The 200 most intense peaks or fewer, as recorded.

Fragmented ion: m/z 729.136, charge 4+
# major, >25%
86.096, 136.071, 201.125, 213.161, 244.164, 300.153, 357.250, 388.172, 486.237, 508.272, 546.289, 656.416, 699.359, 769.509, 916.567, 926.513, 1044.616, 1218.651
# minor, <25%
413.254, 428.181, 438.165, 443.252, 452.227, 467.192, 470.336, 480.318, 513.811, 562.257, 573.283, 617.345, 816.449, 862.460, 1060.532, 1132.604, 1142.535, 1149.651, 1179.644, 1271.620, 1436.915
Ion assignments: y2 (244.16) | y3 (357.25) | y4 (470.34) | y8 (916.57) | y9 (1044.62) | b2 (213.16) | y9-18^2+ (513.81) | b5-18 (546.29) | b10-18 (1060.53) | imm L/I (86.10)
Best candidate: VLTYSDLANTAQQSETFQFLADILPK (0.60) or something unlisted (0.40)
Observed mass: 2912.515 Da

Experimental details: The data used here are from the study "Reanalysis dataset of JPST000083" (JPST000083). The origin of the sample is Homo sapiens. Sample conditions: strain: 414C2 induced pluripotent stem cell line; material: cells. The sample was digested using trypsin. The instrument was TripleTOF 5600.